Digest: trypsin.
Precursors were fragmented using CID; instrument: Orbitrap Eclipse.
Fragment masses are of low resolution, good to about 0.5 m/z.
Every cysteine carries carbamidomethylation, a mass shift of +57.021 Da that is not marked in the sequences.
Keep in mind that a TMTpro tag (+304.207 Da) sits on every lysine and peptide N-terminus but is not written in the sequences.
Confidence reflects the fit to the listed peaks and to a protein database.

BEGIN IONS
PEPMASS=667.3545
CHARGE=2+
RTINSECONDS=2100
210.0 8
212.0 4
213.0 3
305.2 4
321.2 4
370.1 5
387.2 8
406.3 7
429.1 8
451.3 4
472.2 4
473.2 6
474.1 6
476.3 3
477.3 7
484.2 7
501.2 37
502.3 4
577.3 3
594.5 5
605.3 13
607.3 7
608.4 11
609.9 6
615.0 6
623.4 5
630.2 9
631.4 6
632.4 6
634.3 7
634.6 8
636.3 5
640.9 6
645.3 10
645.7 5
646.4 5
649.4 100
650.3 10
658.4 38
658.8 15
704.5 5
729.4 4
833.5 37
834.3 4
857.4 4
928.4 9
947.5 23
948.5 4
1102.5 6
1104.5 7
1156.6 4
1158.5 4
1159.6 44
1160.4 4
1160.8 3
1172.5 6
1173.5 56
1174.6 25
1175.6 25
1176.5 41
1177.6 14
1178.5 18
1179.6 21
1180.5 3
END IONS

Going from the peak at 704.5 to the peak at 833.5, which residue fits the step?
Gap: 129.0 | Match: glutamate (E) | Residue mass: 129.0

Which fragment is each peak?
ion	m/z
y3 +PDR	387.2
y4 +N	501.2
y5 +E	630.2
y6 +V	729.4
y7 +Q	857.4
y7++	429.1
y8 +A	928.4
b1 +T	406.3
b2 +A	477.3
b3 +Q	605.3
b4 +V	704.5
b5 +E	833.5
b6 +N	947.5
b8 +PD	1159.6
y3-NH3	370.1
y4-NH3	484.2
a3	577.3
p-H2O++	658.4
y4 isotope	502.3
b5 isotope	834.3
b6 isotope	948.5

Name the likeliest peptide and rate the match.
#1 TAQVENPDR [0.99]

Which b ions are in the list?
b1, b2, b3, b4, b5, b6 and b8.

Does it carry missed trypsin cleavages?
The peptide contains none.

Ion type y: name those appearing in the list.
y3, y4, y5, y6, y7 and y8.